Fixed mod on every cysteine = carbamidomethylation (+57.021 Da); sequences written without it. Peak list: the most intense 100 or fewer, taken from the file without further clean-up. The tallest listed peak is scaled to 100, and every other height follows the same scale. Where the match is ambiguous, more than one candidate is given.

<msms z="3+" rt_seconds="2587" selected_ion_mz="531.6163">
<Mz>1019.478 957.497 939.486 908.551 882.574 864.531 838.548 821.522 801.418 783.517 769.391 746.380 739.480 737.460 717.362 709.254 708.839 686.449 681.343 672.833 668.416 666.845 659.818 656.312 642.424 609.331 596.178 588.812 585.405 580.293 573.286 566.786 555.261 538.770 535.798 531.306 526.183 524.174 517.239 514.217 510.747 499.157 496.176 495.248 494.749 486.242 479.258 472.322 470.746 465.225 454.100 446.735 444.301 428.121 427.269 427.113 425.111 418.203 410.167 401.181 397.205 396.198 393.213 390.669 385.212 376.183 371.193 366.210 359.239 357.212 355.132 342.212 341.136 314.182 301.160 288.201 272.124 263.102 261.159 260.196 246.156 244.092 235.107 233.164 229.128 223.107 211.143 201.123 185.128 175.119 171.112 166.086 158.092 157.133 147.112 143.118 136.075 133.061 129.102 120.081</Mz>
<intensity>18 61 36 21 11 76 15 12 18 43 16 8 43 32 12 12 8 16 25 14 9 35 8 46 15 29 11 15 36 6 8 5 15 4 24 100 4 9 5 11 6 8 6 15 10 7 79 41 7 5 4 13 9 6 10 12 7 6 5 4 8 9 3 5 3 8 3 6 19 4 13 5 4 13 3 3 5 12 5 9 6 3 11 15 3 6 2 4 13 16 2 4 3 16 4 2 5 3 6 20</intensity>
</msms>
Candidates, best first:
  LFDFLPETADIRR: 99%
Mods: none
Molecular formula: C73H113N19O21
Calculated mass: 1591.8358 Da
Precursor mass error: -5.5 ppm
Explained intensity: 26%
Cleavages seen: 7 of 12
Order taken from the database: L1-F2, P6-E7, T8-D10, I11-R12
Fragment assignments: immonium F at 120.081, y1-NH3 at 158.092, y1 at 175.119, a2 at 233.164, b2 at 261.159, y6++ at 366.210, b3 at 376.183, int. FDF at 410.167, y3-NH3 at 427.269, y3 at 444.301, y8-NH3++ at 470.746, y8++ at 479.258, y9++ at 535.798, y10++ at 609.331, y11++ at 666.845, y8-H2O at 939.486, y8 at 957.497

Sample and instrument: The sample was obtained from Polytomella sp. SAG 198.80. Conditions of this sample: strain: SAG 198.80; material: cells; medium: HBP medium with butyrate (1 gC/L); time: exponential growth phase. Digestion was done with trypsin. Measurements were performed with Q Exactive HF as the instrument.